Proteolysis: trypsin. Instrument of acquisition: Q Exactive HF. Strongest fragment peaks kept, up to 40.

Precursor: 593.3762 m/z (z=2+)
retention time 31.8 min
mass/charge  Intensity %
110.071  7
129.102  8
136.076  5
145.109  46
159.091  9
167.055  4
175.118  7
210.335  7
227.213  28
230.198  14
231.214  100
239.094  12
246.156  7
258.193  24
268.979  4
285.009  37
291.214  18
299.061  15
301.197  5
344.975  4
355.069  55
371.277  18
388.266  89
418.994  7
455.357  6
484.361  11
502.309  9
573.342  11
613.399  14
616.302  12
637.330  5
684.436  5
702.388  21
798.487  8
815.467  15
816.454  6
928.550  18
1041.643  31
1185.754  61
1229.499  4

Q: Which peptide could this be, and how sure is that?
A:
#1 (itraq4)-LLLEANPK(itraq4) | 99%

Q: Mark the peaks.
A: 145.109 -> cleaved tag; 230.198 -> a1; 258.193 -> b1; 291.214 -> y1; 371.277 -> b2; 388.266 -> y2; 484.361 -> b3; 502.309 -> y3; 573.342 -> y4; 613.399 -> b4; 684.436 -> b5; 702.388 -> y5; 798.487 -> b6; 815.467 -> y6; 928.550 -> y7

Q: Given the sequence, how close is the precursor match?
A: Against the calculated m/z of 593.3759, the error is +0.5 ppm.